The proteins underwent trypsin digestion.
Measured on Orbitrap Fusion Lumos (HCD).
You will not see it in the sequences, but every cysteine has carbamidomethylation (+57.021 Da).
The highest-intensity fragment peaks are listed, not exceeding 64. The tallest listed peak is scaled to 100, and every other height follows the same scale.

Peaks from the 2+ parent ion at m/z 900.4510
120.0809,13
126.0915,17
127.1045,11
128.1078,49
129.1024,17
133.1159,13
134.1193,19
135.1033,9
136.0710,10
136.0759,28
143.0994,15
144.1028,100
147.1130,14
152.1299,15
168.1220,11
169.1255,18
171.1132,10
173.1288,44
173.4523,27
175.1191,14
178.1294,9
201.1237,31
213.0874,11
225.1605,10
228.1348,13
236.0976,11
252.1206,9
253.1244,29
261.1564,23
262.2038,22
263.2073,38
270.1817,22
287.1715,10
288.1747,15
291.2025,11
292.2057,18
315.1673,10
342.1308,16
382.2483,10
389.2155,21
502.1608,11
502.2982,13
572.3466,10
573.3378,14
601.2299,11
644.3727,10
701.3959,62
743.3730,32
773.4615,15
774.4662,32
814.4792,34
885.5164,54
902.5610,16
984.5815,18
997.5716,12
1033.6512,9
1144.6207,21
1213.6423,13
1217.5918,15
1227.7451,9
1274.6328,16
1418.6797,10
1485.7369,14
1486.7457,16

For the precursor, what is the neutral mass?
1798.887 Da [(m/z − 1.00728) × 2].

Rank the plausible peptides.
#1 SLNPDECVAIGAAIQGGK (99%)

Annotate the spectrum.
y1 (147.1130); y3 (261.1564); y4 (389.2155); y5 (502.2982); y6 (573.3378); y7 (644.3727); y8 (701.3959); y9 (814.4792); y10 (885.5164); y11 (984.5815); y12 (1144.6207); y15 (1485.7369); y15^2 (743.3730); b2 (201.1237); b3 (315.1673); y1-H2O (129.1024); a2 (173.1288); a3 (287.1715); int PDE (342.1308); int PDEC (502.1608); int PDECV (601.2299); y15 M+1 (1486.7457)